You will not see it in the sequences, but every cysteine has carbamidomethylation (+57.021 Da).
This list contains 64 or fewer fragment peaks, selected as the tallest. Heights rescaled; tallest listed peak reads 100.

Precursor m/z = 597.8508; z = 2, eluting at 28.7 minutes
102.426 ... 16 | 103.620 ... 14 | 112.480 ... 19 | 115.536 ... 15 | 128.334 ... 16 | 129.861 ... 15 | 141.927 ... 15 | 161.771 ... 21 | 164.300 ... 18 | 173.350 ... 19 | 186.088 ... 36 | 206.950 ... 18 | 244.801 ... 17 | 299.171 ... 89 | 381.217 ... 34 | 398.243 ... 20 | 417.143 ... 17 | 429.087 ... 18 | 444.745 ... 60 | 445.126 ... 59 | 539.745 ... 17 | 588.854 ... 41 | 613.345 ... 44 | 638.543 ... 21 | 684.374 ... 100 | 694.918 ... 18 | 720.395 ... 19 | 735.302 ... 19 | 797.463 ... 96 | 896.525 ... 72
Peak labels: 613.345 (y7) | 684.374 (y8 +A) | 896.525 (y10 +VL) | 186.088 (b2 +QG) | 299.171 (b3 +I) | 398.243 (b4 +V) | 797.463 (b9) | 381.217 (b4-NH3) | 588.854 (precursor-H2O(2+))
Top hit: QGIVLATGGGSVK(+8) (prob. 99%)
Calculated mass: 1193.6859 Da
Cleavages seen: 6 of 12
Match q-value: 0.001
From protein: Shikimate kinase 1 (aroK, P0A6D9)
Residues: 74-86
Precursor neutral mass: 1193.687 Da

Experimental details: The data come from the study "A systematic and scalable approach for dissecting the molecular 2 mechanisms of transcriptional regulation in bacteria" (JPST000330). The sample material stems from Escherichia coli. The study combines massively parallel reporter assays, DNA affinity chromatography with SILAC mass spectrometry, and information-theoretic modelling to dissect bacterial promoters in Escherichia coli. Promoter DNA regions, such as those of dgoR and purT, are used as baits to identify the transcription factors that bind them, with scrambled DNA as a control. The peptides result from digestion with trypsin. The mass spectrometer used was LTQ Orbitrap Elite, with HCD as the fragmentation method.